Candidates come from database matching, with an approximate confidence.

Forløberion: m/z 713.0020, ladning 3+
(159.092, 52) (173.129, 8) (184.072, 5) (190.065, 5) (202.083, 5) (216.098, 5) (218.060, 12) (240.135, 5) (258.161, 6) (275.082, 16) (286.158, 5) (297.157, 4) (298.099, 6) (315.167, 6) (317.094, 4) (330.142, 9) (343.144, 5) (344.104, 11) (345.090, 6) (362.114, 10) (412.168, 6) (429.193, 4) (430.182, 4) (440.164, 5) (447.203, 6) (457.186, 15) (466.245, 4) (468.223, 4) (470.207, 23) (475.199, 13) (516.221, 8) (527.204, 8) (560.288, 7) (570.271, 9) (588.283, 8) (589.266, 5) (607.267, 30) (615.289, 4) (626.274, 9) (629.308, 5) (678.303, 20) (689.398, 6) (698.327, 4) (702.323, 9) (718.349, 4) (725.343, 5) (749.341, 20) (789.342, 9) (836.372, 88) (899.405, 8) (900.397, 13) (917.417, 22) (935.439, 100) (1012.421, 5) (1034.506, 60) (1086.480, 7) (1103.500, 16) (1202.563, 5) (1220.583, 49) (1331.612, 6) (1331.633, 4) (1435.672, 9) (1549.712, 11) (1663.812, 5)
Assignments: {"935.439": "y8", "836.372": "y7", "1034.506": "y9", "159.092": "imm W", "1220.583": "y10", "607.267": "y4", "470.207": "y3", "917.417": "b9", "749.341": "y6", "678.303": "y5", "275.082": "b3", "1103.500": "b10", "457.186": "b5-18", "475.199": "b5", "900.397": "b9-17", "218.060": "b2", "1549.712": "y13", "344.104": "b4-18", "362.114": "b4", "702.323": "b7", "1435.672": "y12", "570.271": "b6-18", "330.142": "internal NSQ", "588.283": "b6", "899.405": "b9-18", "516.221": "internal NSQW", "560.288": "a6", "1086.480": "b10-17", "298.099": "internal HC(+57.02)", "447.203": "a5", "315.167": "internal INS", "1331.612": "y11-17", "202.083": "internal NS", "216.098": "internal SQ", "190.065": "a2", "1202.563": "b11", "184.072": "internal NS-18", "297.157": "internal INS-18", "718.349": "y12^2", "468.223": "y8^2"}
Top hit: C(+57.02)GGSLINSQWVVSAAHC(+57.02)YK
Confidence in the match: 99%
Alternative assignments: none in contention
Mods: carbamidomethylation on C1 and carbamidomethylation on C17
Bond coverage: 14 of 18
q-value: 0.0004
Precursor neutral mass: 2135.984 Da
Order not fixed by the main ion series: C1-G2, S8-Q9, C17-K19

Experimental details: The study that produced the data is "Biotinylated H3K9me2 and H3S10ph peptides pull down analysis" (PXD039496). The sample was sourced from Mus musculus. The sample: strain: EGFP-SSC cell line; material: spermatogonial stem cell lysate; treatment: H3S10ph peptide bait; time: 48 h differentiation co-culture; extract: biotin-streptavidin peptide pull-down, on-bead digest. Cleaved with trypsin. MS instrument: Orbitrap Fusion Lumos. Fragment peaks have been charge-reduced to 1+ wherever their charge could be determined.